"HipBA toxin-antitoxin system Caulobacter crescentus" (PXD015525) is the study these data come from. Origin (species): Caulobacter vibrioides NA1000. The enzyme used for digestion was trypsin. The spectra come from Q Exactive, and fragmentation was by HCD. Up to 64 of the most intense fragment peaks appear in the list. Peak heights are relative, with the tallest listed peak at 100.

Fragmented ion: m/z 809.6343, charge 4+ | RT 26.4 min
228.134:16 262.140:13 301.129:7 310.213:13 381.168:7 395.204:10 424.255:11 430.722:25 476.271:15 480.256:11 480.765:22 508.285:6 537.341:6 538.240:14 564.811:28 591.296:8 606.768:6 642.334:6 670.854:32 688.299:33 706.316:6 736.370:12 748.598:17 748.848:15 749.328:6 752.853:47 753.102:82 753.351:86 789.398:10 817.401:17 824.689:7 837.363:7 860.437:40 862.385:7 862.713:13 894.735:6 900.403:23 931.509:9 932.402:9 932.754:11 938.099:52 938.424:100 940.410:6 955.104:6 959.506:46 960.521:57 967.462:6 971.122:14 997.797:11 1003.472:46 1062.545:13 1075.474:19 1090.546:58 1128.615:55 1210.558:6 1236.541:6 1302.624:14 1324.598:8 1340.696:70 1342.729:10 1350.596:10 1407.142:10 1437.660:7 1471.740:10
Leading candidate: AGVPVINLNQDASRYFDYHHTMDDTLDK
Confidence: 0.99
PTMs: none
Calculated mass: 3234.5040 Da
Explained intensity: 48%
Bond coverage: 15 of 27
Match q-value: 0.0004
Protein: Carboxypeptidase Q (CCNA_02627, A0A0H3CB13)
Organism: Caulobacter vibrioides
Assigned peaks:
228.134 16 b3
262.140 13 y2
301.129 7 unknown
310.213 13 internal PVI
381.168 7 unknown
395.204 10 unknown
424.255 11 b5
430.722 25 unknown
476.271 15 y4
480.256 11 unknown
480.765 22 unknown
508.285 6 unknown
537.341 6 b6
538.240 14 y9^2
564.811 28 unknown
591.296 8 y5
606.768 6 y10^2
642.334 6 unknown
670.854 32 unknown
688.299 33 y11^2
706.316 6 y6
736.370 12 unknown
748.598 17 unknown
748.848 15 unknown
749.328 6 unknown
752.853 47 y25^4
753.102 82 y25^4+i
753.351 86 y25^4+2i
789.398 10 unknown
817.401 17 unknown
824.689 7 y20^3
837.363 7 y7
860.437 40 unknown
862.385 7 y21^3
862.713 13 y21^3+i
894.735 6 unknown
900.403 23 y22^3
931.509 9 unknown
932.402 9 unknown
932.754 11 unknown
938.099 52 y23^3
938.424 100 y8
940.410 6 unknown
955.104 6 unknown
959.506 46 unknown
960.521 57 unknown
967.462 6 unknown
971.122 14 y24^3
997.797 11 unknown
1003.472 46 y25^3
1062.545 13 unknown
1075.474 19 y9
1090.546 58 unknown
1128.615 55 unknown
1210.558 6 unknown
1236.541 6 y20^2
1302.624 14 unknown
1324.598 8 unknown
1340.696 70 unknown
1342.729 10 unknown
1350.596 10 unknown
1407.142 10 unknown
1437.660 7 unknown
1471.740 10 unknown